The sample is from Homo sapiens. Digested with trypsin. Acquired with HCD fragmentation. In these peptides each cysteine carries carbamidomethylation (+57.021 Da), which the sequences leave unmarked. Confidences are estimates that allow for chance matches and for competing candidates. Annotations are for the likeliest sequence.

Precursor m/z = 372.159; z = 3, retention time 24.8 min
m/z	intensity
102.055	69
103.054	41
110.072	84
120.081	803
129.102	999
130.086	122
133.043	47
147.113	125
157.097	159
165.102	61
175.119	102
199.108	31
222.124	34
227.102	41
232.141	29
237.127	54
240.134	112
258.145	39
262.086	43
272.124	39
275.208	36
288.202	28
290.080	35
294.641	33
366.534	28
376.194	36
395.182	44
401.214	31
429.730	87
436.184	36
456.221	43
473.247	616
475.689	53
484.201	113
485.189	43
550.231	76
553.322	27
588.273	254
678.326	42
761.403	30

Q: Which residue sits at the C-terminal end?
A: Residue: lysine (K).

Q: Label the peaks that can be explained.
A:
| m/z | ion |
|---|---|
| 147.113 | y1 |
| 436.184 | y3 |
| 550.231 | y4 |
| 678.326 | y5 |
| 484.201 | y7^2 |
| 129.102 | y1-H2O |
| 130.086 | y1-NH3 |
| 258.145 | y2-H2O |
| 395.182 | y6-H2O^2 |
| 475.689 | y7-NH3^2 |
| 102.055 | Imm-E |
| 120.081 | Imm-F |
| 133.043 | Imm-C(cam) |

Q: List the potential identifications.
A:
#1 FCEKNCEK (confidence 99%)

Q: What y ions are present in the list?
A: y1, y3, y4, y5 and y7.